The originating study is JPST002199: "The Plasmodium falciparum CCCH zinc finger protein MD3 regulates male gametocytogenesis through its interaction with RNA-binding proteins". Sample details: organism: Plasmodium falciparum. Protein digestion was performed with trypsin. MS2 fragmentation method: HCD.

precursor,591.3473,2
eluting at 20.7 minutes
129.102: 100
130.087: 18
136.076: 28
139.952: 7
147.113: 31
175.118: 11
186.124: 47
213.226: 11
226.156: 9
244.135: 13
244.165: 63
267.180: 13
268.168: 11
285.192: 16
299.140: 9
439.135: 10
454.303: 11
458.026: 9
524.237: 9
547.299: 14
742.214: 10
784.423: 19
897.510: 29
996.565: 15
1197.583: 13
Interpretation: GKVLSNEPIPK, confident
Modifications: none
Error: -1.3 ppm
Explained intensity: 73%
Bonds covered: 6 of 10
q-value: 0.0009
Observed mass: 1180.680 Da
Assigned peaks: 129.10 [y1-H2O]; 244.17 [y2]; 186.12 [b2]; 147.11 [y1]; 897.51 [y8]; 784.42 [y7]; 130.09 [y1-NH3]; 285.19 [b3]; 996.57 [y9]; 267.18 [b3-H2O]; 454.30 [y4]; 268.17 [b3-NH3]; 226.16 [y2-H2O]